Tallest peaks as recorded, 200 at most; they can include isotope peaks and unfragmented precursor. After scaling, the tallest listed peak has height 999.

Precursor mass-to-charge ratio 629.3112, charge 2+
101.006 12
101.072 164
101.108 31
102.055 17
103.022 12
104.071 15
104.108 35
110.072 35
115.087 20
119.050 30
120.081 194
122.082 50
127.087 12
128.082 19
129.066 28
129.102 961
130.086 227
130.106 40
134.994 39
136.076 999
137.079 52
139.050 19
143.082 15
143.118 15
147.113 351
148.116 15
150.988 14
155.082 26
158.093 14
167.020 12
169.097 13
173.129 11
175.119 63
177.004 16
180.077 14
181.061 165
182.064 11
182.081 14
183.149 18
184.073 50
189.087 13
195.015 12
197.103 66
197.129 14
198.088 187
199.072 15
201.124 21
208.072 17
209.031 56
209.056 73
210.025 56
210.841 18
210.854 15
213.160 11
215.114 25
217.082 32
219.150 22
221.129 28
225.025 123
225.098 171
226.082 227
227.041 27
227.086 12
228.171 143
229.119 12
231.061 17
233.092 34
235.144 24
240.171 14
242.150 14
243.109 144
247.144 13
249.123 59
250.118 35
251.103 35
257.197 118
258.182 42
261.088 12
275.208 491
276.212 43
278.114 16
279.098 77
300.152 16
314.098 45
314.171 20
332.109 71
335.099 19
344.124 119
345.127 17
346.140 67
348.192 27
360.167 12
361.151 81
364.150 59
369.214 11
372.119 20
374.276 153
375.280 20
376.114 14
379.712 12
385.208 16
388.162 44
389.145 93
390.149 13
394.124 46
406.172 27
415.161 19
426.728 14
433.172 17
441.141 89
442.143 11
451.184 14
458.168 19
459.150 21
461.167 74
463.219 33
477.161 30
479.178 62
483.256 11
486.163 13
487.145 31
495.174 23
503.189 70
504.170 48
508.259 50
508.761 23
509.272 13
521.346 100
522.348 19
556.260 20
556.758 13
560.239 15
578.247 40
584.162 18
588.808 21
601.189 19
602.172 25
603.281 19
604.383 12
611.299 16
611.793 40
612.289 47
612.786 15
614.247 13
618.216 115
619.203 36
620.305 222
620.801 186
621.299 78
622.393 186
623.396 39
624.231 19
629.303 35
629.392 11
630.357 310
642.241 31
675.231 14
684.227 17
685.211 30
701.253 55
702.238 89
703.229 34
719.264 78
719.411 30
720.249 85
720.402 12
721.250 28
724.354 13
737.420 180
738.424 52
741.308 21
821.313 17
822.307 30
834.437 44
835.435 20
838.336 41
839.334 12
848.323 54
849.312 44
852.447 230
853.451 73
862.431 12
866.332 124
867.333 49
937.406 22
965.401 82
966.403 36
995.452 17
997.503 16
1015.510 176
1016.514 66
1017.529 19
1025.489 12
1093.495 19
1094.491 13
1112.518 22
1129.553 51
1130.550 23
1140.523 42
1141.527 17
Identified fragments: 147.113 [y1], 275.208 [y2], 374.276 [y3], 521.346 [y4], 622.393 [y5], 737.420 [y6], 369.214 [y6 2+], 852.447 [y7], 426.728 [y7 2+], 1015.510 [y8], 508.259 [y8 2+], 1129.553 [y9], 243.109 [b2], 406.172 [b3], 556.260 [b9 2+], 129.102 [y1-H2O], 130.086 [y1-NH3], 257.197 [y2-H2O], 258.182 [y2-NH3], 604.383 [y5-H2O], 719.411 [y6-H2O], 834.437 [y7-H2O], 997.503 [y8-H2O], 1112.518 [y9-NH3], 225.098 [b2-H2O], 226.082 [b2-NH3], 388.162 [b3-H2O], 389.145 [b3-NH3], 503.189 [b4-H2O], 504.170 [b4-NH3], 618.216 [b5-H2O], 619.203 [b5-NH3], 719.264 [b6-H2O], 720.249 [b6-NH3], 866.332 [b7-H2O], 965.401 [b8-H2O], 1093.495 [b9-H2O], 101.072 [a1], 215.114 [a2], 620.305 [p-H2O 2+], 189.087 [int(DT-CO)], 199.072 [int(DT-H2O)], 217.082 [int(DT)], 219.150 [int(FV-CO)], 221.129 [int(TF-CO)], 228.171 [int(VK)], 231.061 [int(DD)], 247.144 [int(FV)], 249.123 [int(TF)], 250.118 [int(NY-CO)], 251.103 [int(YD-CO)], 278.114 [int(NY)], 279.098 [int(YD)], 314.098 [int(DDT-H2O)], 332.109 [int(DDT)], 346.140 [int(DTF-H2O)], 348.192 [int(TFV)], 364.150 [int(DTF)], 394.124 [int(YDD)], 463.219 [int(DTFV)], 479.178 [int(DDTF)], 495.174 [int(YDDT)], 101.108 [imm(K)], 120.081 [imm(F)], 136.076 [imm(Y)], 130.106 [y1-H2O M+1], 137.079 [imm(Y) M+1], 148.116 [y1 M+1], 227.086 [b2-NH3 M+1], 276.212 [y2 M+1], 375.280 [y3 M+1], 390.149 [b3-NH3 M+1], 508.761 [y8 2+ M+1], 522.348 [y4 M+1], 556.758 [b9 2+ M+1], 620.801 [p-H2O 2+ M+1], 621.299 [p-H2O 2+ M+2], 623.396 [y5 M+1], 721.250 [b6-NH3 M+1], 738.424 [y6 M+1], 835.435 [y7-H2O M+1], 853.451 [y7 M+1], 867.333 [b7-H2O M+1], 966.403 [b8-H2O M+1], 1016.514 [y8 M+1], 1094.491 [b9-H2O M+1], 1130.550 [y9 M+1]
Interpretation: QNYDDTFVKK [99%]
Formula: C56H84N14O19 | Monoisotopic mass: 1256.6037 Da | Precursor mass error: +3.3 ppm | Share of listed intensity explained: 70% | Cleavages seen: 9 of 9 | Protein: EF-hand domain-containing protein (BOX15_Mlig027993g1, A0A267H2Z4) | Protein's organism: Macrostomum lignano | Precursor neutral mass: 1256.608 Da

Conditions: Origin (species): Macrostomum lignano. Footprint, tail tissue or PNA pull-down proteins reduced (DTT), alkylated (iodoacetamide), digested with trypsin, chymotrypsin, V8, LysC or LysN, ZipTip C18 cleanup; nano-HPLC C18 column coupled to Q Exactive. The sample: strain: DV1. Peptides were produced with trypsin as the protease. The instrument in this experiment was Q Exactive; ions were fragmented by HCD.